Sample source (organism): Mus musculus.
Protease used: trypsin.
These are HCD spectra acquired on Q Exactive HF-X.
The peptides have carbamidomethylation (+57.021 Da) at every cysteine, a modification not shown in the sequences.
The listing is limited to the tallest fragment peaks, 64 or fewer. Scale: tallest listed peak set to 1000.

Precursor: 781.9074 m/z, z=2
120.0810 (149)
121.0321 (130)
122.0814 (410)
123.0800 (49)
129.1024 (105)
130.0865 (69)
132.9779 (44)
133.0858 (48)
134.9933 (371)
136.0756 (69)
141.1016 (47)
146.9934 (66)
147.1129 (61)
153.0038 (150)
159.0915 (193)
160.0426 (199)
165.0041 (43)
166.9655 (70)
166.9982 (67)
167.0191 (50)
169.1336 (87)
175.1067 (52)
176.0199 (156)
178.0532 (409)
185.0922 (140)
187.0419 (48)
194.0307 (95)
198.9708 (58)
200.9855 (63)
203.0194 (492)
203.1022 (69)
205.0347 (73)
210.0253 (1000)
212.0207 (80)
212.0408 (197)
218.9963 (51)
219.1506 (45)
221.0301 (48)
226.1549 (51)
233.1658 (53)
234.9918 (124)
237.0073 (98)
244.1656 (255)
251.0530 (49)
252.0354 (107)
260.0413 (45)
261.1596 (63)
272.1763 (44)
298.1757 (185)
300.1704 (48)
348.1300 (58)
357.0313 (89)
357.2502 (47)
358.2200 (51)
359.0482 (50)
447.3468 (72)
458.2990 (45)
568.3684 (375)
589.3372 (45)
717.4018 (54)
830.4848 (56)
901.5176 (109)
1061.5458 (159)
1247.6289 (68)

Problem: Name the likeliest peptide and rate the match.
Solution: TTLWCALQMTLPK
Estimated probability: 99%

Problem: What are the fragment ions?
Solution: y1+ 147.1129, y2+ 244.1656, y3+ 357.2502, y4+ 458.2990, y5+ 589.3372, y6+ 717.4018, y7+ 830.4848, y8+ 901.5176, y9+ 1061.5458, y10+ 1247.6289, b2+ 203.1022, y1-H2O+ 129.1024, y1-NH3+ 130.0865, y2-H2O+ 226.1549, b2-H2O+ 185.0922, b3-H2O+ 298.1757, a2+ 175.1067, imm. W 159.0915

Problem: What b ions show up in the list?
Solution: b2.

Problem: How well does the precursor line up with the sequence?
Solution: Error +0.4 ppm vs. calculated m/z 781.9071.

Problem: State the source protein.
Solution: Meiosis-specific coiled-coil domain-containing protein MEIOC (Meioc, A2AG06), residues 910 to 922.